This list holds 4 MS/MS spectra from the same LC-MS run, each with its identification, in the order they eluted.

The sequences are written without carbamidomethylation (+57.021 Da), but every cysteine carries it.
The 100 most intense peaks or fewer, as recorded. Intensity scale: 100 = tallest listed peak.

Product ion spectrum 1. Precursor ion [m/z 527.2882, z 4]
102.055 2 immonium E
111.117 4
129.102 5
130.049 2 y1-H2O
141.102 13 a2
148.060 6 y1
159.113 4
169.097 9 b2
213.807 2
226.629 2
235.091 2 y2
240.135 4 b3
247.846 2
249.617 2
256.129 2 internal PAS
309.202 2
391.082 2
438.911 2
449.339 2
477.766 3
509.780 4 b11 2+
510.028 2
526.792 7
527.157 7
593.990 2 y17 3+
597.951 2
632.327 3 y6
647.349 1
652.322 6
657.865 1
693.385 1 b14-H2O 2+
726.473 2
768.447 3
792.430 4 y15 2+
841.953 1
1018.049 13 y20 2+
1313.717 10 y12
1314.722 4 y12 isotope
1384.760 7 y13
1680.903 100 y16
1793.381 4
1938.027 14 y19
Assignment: APASVPAQAPKRTQAPTKASE
Probability correct: 99%
Modified residues: none; Source protein: Large ribosomal subunit protein eL29 (RPL29, P47914); Protein's organism: Homo sapiens; Order not fixed by the main ion series: A7-Q8, P10-K11, R12-A15, P16-A19

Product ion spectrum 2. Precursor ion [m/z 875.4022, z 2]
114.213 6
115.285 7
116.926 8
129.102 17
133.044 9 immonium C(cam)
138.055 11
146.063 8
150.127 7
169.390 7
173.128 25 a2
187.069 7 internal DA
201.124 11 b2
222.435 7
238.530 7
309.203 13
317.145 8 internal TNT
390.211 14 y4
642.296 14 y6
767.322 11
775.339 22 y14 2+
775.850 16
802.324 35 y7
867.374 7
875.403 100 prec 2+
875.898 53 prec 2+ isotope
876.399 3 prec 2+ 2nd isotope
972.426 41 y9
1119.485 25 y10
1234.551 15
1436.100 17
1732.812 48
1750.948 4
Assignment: SITNTNFGICHDAGRS
Probability correct: 90%
Modified residues: only the fixed ones; Source protein: Colipase (CLPS, P04118); Protein's organism: Homo sapiens; Order not fixed by the main ion series: S1-I2, T3-N6, G8-I9, H11-D12, A13-S16

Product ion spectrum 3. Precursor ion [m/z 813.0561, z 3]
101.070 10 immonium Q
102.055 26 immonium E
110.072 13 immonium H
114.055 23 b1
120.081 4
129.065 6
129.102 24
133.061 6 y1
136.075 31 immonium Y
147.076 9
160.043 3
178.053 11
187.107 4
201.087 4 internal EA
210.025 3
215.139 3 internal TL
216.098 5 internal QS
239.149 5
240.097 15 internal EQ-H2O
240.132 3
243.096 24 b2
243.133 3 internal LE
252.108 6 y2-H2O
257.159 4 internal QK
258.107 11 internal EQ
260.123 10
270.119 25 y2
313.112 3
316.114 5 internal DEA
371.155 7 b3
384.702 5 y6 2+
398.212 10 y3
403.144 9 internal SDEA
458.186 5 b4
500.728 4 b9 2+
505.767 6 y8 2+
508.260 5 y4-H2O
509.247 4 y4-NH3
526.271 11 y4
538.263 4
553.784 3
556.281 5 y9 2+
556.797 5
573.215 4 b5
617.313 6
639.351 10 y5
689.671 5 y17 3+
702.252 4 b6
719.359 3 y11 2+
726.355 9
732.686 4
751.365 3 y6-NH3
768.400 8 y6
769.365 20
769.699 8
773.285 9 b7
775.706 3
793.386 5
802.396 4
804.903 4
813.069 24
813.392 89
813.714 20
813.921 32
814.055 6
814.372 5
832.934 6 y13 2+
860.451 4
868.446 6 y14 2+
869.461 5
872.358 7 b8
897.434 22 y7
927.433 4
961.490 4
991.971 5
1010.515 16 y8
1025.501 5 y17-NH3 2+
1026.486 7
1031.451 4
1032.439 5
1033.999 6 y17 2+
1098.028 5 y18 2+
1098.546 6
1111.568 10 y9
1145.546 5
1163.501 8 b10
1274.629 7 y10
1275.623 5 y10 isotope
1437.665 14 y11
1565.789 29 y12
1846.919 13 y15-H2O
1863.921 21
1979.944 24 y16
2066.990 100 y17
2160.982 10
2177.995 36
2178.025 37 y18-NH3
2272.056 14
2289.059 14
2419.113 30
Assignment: (+42.01)-AEQSDEAVKYYTLEEIQKHN
Probability correct: 99%
Modified residues: acetylation on the N-terminus; Source protein: Cytochrome b5 (CYB5A, P00167); Protein's organism: Homo sapiens; Order not fixed by the main ion series: none

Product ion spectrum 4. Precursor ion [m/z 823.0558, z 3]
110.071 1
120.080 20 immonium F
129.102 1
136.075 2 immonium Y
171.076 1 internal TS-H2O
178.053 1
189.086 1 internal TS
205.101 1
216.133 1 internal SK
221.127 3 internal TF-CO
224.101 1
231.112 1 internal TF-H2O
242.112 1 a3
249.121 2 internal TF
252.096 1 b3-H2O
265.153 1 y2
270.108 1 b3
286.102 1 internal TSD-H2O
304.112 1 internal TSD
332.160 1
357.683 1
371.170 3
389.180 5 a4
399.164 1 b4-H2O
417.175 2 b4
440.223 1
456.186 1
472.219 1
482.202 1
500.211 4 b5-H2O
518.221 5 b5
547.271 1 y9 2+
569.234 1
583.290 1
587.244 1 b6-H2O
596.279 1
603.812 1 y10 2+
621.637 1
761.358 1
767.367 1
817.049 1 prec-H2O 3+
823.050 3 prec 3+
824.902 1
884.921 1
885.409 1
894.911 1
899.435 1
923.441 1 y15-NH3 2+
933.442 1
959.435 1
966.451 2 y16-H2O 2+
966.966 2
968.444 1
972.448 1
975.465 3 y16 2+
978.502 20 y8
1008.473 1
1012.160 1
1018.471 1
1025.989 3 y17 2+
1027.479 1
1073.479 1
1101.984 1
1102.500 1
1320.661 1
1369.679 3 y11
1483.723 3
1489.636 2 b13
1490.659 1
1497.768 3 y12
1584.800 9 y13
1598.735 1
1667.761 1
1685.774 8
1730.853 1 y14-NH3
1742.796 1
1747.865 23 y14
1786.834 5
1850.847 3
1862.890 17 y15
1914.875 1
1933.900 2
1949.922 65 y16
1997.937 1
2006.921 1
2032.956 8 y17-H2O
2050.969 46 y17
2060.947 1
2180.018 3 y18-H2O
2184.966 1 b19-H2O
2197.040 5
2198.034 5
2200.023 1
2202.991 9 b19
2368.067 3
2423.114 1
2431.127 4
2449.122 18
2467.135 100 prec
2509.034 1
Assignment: (-17.03)-QGTFTSDYSKYLDSRRAQDFV
Probability correct: 99%
Modified residues: cyclisation to pyroglutamate on the N-terminus; Order not fixed by the main ion series: Q1-T3, S14-D19, F20-V21

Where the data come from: Species in the dataset: Homo sapiens and Mus musculus. Take into account that no protease digestion was applied to these peptides. MS used: Q Exactive.